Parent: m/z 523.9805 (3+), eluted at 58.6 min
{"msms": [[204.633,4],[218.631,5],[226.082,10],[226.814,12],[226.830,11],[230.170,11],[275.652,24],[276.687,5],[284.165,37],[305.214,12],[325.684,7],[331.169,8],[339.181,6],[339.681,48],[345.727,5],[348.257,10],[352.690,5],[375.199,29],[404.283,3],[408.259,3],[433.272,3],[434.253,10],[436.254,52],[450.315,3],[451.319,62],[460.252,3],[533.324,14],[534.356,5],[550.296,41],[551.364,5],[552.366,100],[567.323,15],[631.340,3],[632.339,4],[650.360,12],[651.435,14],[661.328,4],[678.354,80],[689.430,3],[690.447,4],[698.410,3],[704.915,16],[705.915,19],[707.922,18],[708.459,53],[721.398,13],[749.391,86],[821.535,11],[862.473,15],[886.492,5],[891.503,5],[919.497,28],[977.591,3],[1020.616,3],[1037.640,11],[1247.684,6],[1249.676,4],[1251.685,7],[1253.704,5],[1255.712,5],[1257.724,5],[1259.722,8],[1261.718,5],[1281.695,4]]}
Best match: (tmtpro)-MNQALGVTK(tmtpro) - very high
Modifications: a TMTpro tag on the N-terminus and a TMTpro tag on K9
Formula: C56[13C]14H122N14[15N]4O19S
Calculated monoisotopic mass: 1568.9205 Da
Mass error: -0.6 ppm
Taxon: Bdellovibrio bacteriovorus
Residues the ladder does not order: none
Peak annotations:
- 276.687: y2(2+)
- 305.214: whole tag
- 345.727: y4-18(2+)
- 408.259: a1
- 436.254: b1
- 451.319: y1
- 534.356: y2-18
- 550.296: b2
- 552.366: y2
- 650.360: a3
- 651.435: y3
- 661.328: b3-17
- 678.354: b3
- 690.447: y4-18
- 708.459: y4
- 721.398: a4
- 749.391: b4
- 821.535: y5
- 862.473: b5
- 891.503: a6
- 919.497: b6

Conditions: The sample material stems from Bdellovibrio bacteriovorus HD100. Recorded for this sample: strain: HD100 and K-12 MG1655; material: cell pellet; genotype: wild type; medium: Ca/HEPES buffer. The protease here was trypsin. Spectra were acquired on Orbitrap Fusion Lumos.